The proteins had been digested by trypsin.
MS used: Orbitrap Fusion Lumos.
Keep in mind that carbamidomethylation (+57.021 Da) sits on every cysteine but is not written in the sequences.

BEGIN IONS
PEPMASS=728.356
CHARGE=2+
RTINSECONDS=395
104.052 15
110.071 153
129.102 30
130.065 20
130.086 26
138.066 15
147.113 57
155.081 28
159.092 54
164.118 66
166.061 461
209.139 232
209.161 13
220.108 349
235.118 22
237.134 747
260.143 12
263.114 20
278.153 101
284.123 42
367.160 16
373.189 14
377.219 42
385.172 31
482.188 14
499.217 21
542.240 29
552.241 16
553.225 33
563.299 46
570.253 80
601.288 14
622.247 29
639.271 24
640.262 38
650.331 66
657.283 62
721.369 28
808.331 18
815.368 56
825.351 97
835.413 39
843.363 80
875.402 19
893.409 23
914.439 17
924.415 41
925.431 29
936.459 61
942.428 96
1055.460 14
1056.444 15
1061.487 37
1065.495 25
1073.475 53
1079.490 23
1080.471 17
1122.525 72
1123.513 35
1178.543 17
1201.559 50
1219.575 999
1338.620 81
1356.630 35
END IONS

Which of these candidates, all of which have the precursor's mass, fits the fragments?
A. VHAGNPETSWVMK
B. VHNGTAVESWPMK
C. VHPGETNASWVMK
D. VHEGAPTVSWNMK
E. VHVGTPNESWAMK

C, namely VHPGETNASWVMK.

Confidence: 99%
Fragment annotation: 104.052 = imm(M); 110.071 = imm(H); 129.102 = y1-H2O; 130.086 = y1-NH3; 147.113 = y1; 155.081 = int. PG; 159.092 = imm(W); 209.139 = a2; 235.118 = int. HP; 237.134 = b2; 260.143 = y2-H2O; 278.153 = y2; 284.123 = int. PGE; 373.189 = int. SWV; 377.219 = y3; 385.172 = int. PGET; 499.217 = int. PGETN; 563.299 = y4; 570.253 = int. PGETNA; 601.288 = y11-H2O^2; 650.331 = y5; 721.369 = y6; 835.413 = y7; 875.402 = b9-H2O; 893.409 = b9; 936.459 = y8; 1061.487 = b10-H2O; 1065.495 = y9; 1079.490 = b10; 1122.525 = y10; 1178.543 = b11; 1201.559 = y11-H2O; 1219.575 = y11; 1338.620 = y12-H2O; 1356.630 = y12